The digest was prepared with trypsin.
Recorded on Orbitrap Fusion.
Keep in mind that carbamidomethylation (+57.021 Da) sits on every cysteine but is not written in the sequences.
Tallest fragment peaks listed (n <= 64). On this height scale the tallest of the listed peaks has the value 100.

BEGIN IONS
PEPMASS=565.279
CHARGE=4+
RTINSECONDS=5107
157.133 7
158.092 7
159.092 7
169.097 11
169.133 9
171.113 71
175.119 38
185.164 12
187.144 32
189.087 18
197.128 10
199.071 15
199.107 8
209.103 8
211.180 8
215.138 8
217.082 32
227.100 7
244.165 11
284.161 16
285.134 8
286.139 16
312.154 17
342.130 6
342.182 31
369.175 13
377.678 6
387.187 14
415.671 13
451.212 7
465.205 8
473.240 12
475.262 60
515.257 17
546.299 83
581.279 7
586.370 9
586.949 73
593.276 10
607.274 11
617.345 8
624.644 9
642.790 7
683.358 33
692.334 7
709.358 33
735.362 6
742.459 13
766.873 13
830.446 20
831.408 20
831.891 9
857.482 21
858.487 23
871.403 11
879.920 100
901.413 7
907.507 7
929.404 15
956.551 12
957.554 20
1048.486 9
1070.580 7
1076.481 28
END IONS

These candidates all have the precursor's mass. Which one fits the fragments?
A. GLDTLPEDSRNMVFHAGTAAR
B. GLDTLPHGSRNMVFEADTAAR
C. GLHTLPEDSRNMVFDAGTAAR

A (GLDTLPEDSRNMVFHAGTAAR).

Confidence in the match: confident
Peak assignments:
y1-NH3	158.092
b2	171.113
y1	175.119
internal-TL-CO	187.144
internal-DT-CO	189.087
internal-TL-H2O	197.128
internal-DT-H2O	199.071
internal-PE-CO	199.107
internal-HA	209.103
internal-TL	215.138
internal-DT	217.082
internal-PE	227.100
internal-FH	285.134
b3	286.139
internal-PED	342.130
y7++	342.182
b4-H2O	369.175
b4	387.187
y13+++	473.240
y5	475.262
y6	546.299
y16+++	586.949
y17+++	624.644
y7	683.358
y13++	709.358
y14++	766.873
y16-NH3++	871.403
y16++	879.920
Another precursor seems to contribute: AVVDGVNIAIR/2 at m/z 563.83, with y5 586.370, y7 742.459, y8 857.482, y9 956.551